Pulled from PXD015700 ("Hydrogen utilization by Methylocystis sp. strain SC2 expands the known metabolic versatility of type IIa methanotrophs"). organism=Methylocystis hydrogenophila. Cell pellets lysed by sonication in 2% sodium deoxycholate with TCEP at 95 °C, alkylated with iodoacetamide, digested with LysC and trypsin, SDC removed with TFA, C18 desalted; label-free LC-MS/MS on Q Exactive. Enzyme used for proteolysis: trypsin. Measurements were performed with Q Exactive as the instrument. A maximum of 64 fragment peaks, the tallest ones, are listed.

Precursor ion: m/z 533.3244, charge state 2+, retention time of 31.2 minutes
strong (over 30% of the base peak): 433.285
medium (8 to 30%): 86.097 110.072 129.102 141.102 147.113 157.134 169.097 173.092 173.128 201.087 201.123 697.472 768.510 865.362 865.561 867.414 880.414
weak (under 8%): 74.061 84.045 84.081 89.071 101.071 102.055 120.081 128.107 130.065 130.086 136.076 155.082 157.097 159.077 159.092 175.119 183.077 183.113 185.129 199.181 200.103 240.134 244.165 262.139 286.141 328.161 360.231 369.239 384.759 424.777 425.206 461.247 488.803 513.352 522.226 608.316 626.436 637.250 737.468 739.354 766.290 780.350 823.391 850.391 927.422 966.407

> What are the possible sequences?
1. AEPAAIRPIK, 99%

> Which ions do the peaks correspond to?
{"84.045": "immonium E-H2O", "84.081": "immonium K-NH3", "86.097": "immonium L/I", "102.055": "immonium E", "129.102": "y1-H2O", "130.086": "y1-NH3", "141.102": "int PA-CO", "147.113": "y1", "157.134": "int AI-CO", "169.097": "int PA", "173.092": "a2", "183.077": "b2-H2O", "185.129": "int AI", "201.087": "b2", "240.134": "int PAA", "384.759": "y7^2+", "433.285": "y8^2+", "488.803": "y9-H2O^2+", "513.352": "y4", "626.436": "y5", "697.472": "y6", "768.510": "y7", "865.561": "y8"}

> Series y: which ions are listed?
y1, y4, y5, y6, y7 and y8.

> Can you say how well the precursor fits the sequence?
The calculated m/z comes out at 533.3244, for an error of 0.0 ppm.

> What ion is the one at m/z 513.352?
m/z: 513.352 | Ion: y4 | Description: the last 4 residues (RPIK), charge 1+